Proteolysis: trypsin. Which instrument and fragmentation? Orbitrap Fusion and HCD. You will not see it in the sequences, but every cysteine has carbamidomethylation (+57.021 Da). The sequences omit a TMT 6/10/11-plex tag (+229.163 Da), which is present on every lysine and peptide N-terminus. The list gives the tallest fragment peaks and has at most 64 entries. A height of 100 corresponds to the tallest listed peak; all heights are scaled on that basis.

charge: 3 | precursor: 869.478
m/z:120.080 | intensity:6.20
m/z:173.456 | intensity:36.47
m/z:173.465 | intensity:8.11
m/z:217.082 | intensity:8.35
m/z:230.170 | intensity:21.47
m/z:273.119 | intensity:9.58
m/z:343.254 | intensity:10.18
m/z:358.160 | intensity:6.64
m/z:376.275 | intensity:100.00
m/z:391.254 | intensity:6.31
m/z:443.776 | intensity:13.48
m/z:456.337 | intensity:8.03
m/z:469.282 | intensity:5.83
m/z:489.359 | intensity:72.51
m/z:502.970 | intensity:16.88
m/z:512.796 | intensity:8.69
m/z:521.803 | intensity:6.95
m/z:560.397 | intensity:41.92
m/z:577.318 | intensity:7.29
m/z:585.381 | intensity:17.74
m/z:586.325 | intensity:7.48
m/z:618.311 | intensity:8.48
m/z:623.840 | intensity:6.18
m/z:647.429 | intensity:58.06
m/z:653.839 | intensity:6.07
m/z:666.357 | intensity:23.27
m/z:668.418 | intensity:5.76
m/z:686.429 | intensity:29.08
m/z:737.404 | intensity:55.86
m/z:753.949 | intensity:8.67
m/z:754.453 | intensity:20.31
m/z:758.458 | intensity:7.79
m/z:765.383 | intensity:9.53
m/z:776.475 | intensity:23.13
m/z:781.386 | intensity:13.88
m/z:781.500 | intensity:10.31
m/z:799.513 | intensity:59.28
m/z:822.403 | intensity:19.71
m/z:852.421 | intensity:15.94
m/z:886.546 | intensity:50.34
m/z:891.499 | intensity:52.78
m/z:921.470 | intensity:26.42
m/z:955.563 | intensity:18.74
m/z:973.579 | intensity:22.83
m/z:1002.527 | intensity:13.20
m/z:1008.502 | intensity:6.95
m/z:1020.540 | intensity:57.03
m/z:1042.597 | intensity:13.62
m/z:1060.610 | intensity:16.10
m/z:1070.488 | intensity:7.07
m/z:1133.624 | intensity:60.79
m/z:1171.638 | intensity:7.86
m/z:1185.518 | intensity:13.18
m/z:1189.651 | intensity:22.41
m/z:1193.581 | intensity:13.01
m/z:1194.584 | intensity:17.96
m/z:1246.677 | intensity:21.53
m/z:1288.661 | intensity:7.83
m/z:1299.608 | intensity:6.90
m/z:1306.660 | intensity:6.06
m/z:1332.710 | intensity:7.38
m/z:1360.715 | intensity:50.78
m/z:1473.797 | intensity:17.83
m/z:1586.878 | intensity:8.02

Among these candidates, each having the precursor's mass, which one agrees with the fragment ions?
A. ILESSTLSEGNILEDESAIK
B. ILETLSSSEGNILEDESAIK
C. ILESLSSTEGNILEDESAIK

Answer: B
Totals of matched b and y ions: 18 for A, 21 for B and 17 for C.

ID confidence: firm
Ion assignments:
376.275,y(1)
489.359,y(2)
560.397,y(3)
647.429,y(4)
776.475,y(5)
891.499,y(6)
1020.540,y(7)
1133.624,y(8)
343.254,b(1)
456.337,b(2)
585.381,b(3)
686.429,b(4)
799.513,b(5)
886.546,b(6)
973.579,b(7)
1060.610,b(8)
1189.651,b(9)
1246.677,b(10)
1360.715,b(11)
1473.797,b(12)
1586.878,b(13)
758.458,y(5)-H2O
1002.527,y(7)-H2O
668.418,b(4)-H2O
781.500,b(5)-H2O
955.563,b(7)-H2O
1042.597,b(8)-H2O
1171.638,b(9)-H2O
217.082,int SE
358.160,int LED
230.170,cleaved tag